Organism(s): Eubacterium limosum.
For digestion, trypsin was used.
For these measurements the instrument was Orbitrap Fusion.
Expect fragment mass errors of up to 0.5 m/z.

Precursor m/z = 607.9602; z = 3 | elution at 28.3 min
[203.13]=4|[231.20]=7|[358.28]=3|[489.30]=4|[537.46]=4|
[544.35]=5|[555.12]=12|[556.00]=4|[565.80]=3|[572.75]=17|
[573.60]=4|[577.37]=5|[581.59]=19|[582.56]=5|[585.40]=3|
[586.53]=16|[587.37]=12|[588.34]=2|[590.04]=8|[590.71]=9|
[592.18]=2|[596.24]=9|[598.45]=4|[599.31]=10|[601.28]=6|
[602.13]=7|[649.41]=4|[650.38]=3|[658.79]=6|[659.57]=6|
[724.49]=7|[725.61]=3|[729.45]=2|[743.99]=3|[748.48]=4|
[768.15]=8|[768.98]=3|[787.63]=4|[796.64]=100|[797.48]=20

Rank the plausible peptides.
TEGSMDAGNMLKPMLAR (99%)

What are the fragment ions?
537.46: y9++
565.80: y10++ +G
601.28: y11++ +A
724.49: y13++ +MD
796.64: y15++ +GS
231.20: b2+ +TE
203.13: a2+

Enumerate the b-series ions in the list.
b2.

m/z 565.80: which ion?
m/z 565.80, ion y10++, the last 10 residues (GNMLKPMLAR), charge 2+.

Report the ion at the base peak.
You are looking at y15++ at m/z 796.64, which corresponds to the last 15 residues (GSMDAGNMLKPMLAR), charge 2+.